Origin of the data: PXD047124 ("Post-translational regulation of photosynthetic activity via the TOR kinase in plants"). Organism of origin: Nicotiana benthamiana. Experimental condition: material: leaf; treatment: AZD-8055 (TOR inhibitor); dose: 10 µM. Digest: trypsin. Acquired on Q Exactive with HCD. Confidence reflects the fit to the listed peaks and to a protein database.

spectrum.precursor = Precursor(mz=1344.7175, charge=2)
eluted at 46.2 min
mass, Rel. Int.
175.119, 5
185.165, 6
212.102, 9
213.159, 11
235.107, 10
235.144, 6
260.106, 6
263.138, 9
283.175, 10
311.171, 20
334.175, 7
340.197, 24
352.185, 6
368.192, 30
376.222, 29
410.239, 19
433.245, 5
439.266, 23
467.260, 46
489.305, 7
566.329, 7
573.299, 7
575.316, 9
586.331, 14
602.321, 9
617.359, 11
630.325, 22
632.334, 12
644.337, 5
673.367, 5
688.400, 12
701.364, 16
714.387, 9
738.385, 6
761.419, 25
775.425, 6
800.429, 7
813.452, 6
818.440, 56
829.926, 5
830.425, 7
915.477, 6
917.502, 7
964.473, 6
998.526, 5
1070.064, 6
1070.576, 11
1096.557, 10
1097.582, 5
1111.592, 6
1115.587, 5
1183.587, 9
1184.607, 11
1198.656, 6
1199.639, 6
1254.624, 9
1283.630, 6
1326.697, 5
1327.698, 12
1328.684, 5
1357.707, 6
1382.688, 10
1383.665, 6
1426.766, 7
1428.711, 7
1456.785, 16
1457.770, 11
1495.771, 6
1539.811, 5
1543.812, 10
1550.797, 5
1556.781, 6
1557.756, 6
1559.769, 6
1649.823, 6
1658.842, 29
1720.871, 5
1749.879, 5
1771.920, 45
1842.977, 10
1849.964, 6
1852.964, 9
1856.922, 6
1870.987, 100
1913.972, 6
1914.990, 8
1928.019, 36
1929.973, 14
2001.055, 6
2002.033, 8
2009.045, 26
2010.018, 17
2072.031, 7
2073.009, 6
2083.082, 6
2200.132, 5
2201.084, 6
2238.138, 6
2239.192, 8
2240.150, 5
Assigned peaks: y3 +YAV at 352.185 | y8 at 761.419 | y9 +G at 818.440 | y10 +V at 917.502 | y20 at 1913.972 | y21 +S at 2001.055 | y22 +A at 2072.031 | y24 +GA at 2200.132 | b2 +VL at 213.159 | b3 +Y at 376.222 | b4 +L at 489.305 | b6 +GA at 617.359 | b7 +A at 688.400 | b8 +S at 775.425 | b14 at 1357.707 | b15 +V at 1456.785 | b16 +S at 1543.812 | b17 +D at 1658.842 | b17^2+ at 829.926 | b18 +L at 1771.920 | b19 +V at 1870.987 | b20 +G at 1928.019 | b23^2+ +PGG at 1070.064 | b24 +V at 2238.138 | y3-18 at 334.175 | y4-18 at 433.245 | b10-18 at 915.477 | b19-18 at 1852.964 | a2 at 185.165 | int. GPG at 212.102 | int. YA at 235.107 | int. VY-28 at 235.144 | int. VY at 263.138 | int. VGPG at 311.171 | int. PGGVV at 410.239 | int. PGGVVY at 573.299 | b17^2+ isotope at 830.425 | y20 isotope at 1914.990
Rank 1: VLYLGAASGTTVSHVSDLVGPGGVVYAV [0.99]
Modified residues: none | Calculated mass: 2687.4170 Da | Mass error: +1.3 ppm | Explained intensity: 49% | Backbone bonds with an ion: 16 of 27 | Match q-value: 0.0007 | Precursor neutral mass: 2687.420 Da | Specificity: one end was not made by the enzyme